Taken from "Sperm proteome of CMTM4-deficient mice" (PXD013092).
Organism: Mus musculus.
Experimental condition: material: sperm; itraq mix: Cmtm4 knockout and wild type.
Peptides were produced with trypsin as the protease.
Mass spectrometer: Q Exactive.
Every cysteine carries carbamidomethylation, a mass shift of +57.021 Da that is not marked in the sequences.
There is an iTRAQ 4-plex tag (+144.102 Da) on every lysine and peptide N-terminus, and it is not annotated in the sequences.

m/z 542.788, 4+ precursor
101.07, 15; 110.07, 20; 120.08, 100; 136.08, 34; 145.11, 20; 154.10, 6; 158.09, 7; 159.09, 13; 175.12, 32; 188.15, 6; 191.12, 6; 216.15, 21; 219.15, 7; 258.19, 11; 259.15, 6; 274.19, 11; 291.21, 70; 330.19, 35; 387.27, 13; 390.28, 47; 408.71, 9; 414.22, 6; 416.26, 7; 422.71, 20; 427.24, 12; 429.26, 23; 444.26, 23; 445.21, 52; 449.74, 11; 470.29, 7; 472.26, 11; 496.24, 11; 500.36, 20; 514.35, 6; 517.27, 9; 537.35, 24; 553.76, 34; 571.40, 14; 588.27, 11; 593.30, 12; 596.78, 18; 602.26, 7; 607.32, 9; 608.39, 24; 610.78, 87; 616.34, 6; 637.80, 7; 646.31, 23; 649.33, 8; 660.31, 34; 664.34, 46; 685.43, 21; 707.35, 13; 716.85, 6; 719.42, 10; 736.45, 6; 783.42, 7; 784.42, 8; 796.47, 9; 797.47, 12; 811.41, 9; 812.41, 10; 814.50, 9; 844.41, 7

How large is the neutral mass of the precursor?
Neutral mass: 2167.123 Da; formula: (m/z − 1.00728) × 4.

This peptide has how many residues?
It has 16 residues.

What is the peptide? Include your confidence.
{"LYGDNHFDNVLQAFVK": "high, 99%"}

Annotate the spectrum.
{"291.21": "y1", "390.28": "y2", "537.35": "y3", "608.39": "y4", "736.45": "y5", "258.19": "b1", "593.30": "b4", "707.35": "b5", "844.41": "b6", "422.71": "b6 2+", "496.24": "b7 2+", "553.76": "b8 2+", "610.78": "b9 2+", "660.31": "b10 2+", "716.85": "b11 2+", "274.19": "y1-NH3", "719.42": "y5-NH3", "602.26": "b9-NH3 2+", "101.07": "imm. Q", "110.07": "imm. H", "120.08": "imm. F", "136.08": "imm. Y", "145.11": "cleaved tag"}

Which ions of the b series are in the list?
b1, b4, b5, b6, b7, b8, b9, b10 and b11.

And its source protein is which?
Ran-binding protein 17 (Ranbp17, Q99NF8), residues 853 to 868.